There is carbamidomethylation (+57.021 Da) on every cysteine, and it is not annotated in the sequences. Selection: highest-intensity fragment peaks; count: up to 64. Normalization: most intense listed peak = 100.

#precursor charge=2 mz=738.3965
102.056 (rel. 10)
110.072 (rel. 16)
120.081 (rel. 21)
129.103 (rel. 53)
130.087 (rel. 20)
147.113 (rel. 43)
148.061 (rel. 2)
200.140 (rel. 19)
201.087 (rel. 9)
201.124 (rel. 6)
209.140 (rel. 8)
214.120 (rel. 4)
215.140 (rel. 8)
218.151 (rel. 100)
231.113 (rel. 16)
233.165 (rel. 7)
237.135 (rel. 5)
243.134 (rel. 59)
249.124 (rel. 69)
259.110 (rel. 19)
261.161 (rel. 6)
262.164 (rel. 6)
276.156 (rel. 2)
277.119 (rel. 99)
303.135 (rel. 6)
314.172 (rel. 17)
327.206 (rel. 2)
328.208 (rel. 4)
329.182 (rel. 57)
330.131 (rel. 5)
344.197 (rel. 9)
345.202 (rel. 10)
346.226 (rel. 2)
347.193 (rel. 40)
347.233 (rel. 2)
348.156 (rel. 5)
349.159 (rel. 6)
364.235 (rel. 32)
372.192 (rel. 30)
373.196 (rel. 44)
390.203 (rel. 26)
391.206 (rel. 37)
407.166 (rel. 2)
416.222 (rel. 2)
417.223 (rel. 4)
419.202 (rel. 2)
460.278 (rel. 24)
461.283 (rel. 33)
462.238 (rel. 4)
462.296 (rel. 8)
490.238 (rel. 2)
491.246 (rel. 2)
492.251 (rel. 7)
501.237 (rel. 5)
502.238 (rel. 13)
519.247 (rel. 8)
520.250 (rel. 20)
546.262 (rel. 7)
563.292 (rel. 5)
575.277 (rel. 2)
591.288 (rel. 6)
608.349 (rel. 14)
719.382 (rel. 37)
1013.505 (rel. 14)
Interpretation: LLHVPAAGAANANEK
Estimated probability: 0.90
Close rivals: none found
PTMs: none | Chemical formula: C64H106N20O20 | Calculated mass: 1474.7892 Da | Precursor mass error: -7.3 ppm | Protein: PDCD2 C terminal domain-containing protein (NCU09708, Q7S2R8) | Residues: 361-375
Peaks accounted for: {"102.056": "Imm-E", "110.072": "Imm-H", "129.103": "y1-H2O", "130.087": "y1-NH3", "147.113": "y1", "276.156": "y2", "346.226": "b3-H2O", "364.235": "b3", "372.192": "y3-H2O", "390.203": "y3", "575.277": "y5", "1013.505": "y11"}

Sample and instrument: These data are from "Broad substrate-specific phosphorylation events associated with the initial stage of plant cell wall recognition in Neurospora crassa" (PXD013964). Sample species: Neurospora crassa. Experimental condition: strain: FGSC 2489; genotype: wild type; medium: Vogel's salts, pre-grown on 2% sucrose; treatment: cellobiose; dose: 0.5%; time: 2 minute. Digestion of the proteins employed trypsin. The mass spectrometer was Q Exactive.